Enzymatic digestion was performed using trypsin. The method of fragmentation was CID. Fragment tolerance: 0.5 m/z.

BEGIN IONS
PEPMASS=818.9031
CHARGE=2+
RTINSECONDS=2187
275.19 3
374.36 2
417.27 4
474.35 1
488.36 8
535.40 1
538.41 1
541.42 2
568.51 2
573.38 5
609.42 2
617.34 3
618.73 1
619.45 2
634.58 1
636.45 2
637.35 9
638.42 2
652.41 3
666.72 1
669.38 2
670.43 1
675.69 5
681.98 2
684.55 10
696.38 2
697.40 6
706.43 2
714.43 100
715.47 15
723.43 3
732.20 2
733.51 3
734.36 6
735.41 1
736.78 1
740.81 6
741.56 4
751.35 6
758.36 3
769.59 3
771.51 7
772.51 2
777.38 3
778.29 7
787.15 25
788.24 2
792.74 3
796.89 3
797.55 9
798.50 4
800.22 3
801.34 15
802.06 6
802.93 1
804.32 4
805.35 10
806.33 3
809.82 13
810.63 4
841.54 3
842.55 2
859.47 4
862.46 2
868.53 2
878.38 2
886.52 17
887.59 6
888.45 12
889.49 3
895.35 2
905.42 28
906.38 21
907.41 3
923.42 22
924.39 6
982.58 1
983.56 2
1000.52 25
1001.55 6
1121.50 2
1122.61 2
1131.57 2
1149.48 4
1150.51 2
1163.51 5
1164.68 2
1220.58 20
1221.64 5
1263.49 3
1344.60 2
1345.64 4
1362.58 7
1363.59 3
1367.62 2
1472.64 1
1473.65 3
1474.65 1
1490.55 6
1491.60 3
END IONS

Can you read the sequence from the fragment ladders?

The uncharged mass of the precursor at m/z 818.9031 (2+) is 1635.792 Da.

y series, C-terminal end first, starting from the mass of water plus a proton (19.018):
y2 275.19: +256.17 = perhaps K/Q + K/Q
y4 488.36: +213.17 = a gap that may be G + R, or N + V (this step gives no order)
y5 617.34: +128.98 = E
y6 714.43: +97.09 = P
y8 886.52: +172.09 = a gap that may be A + T, or D + G (this step gives no order)
y9 1000.52: +114.00 = N
y10 1163.51: +162.99 = Y
y11 1220.58: +57.07 = G
What remains between the final y ion and the whole peptide (MH+)? 416.22 = residues left unassigned

b ladder, read from the N-terminal end, beginning with a proton (1.007):
b? 417.27: +416.26 = residues left unassigned
b? 637.35: +220.08 = a gap that may be G + Y (this step gives no order)
b? 751.35: +114.00 = N
b? 923.42: +172.07 = a gap that may be A + T, or D + G (this step gives no order)
b? 1149.48: +226.06 = a gap that may be E + P, or L/I + L/I (this step gives no order)
b? 1263.49: +114.01 = N
b? 1362.58: +99.09 = V
From the final b ion to the whole peptide (MH+ minus water): 256.21 = perhaps K/Q + K/Q

These steps get as far as <gap 416.26>GYN<gap 172.07>PENV<gap 256.17>, leaving the gaps open.

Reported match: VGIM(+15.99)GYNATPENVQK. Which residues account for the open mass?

The gap of 416.26 is VGIM(+15.99), calculated 416.209.
The gap of 172.07 is AT, calculated 172.085.
The gap of 256.17 is QK, calculated 256.154.
Calculated mass 1635.793 Da; observed 1635.792 Da.

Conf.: confident, 99%
Interpreted peaks: y6+ = 714.43 | b9-H2O+ = 905.42 | y9+ = 1000.52 | b9+ = 923.42 | y11+ = 1220.58 | y8+ = 886.52 | y6+ M+1 = 715.47 | parent-H2O++ = 809.82 | y12++ = 684.55 | b8-NH3+ = 805.35 | b6+ = 637.35 | y4+ = 488.36 | b13+ = 1362.58 | b9+ M+1 = 924.39 | y8+ M+1 = 887.59 | b7+ = 751.35 | y6-NH3+ = 697.40 | b7-NH3+ = 734.36 | y9+ M+1 = 1001.55 | y11+ M+1 = 1221.64 | y10+ = 1163.51 | b4+ = 417.27 | b11+ = 1149.48 | b8-H2O+ = 804.32 | b13-NH3+ = 1345.64 | b13+ M+1 = 1363.59 | b12+ = 1263.49 | b14-NH3+ = 1473.65 | y2+ = 275.19 | y5+ = 617.34 | b8-NH3+ M+1 = 806.33 | y9-NH3+ = 983.56 | y6-H2O+ = 696.38 | a11+ = 1121.50 | a6+ = 609.42 | y8-H2O+ = 868.53 | y10+ M+1 = 1164.68 | b6+ M+1 = 638.42 | b11+ M+1 = 1150.51 | b7-NH3+ M+1 = 735.41 | b14-NH3+ M+1 = 1474.65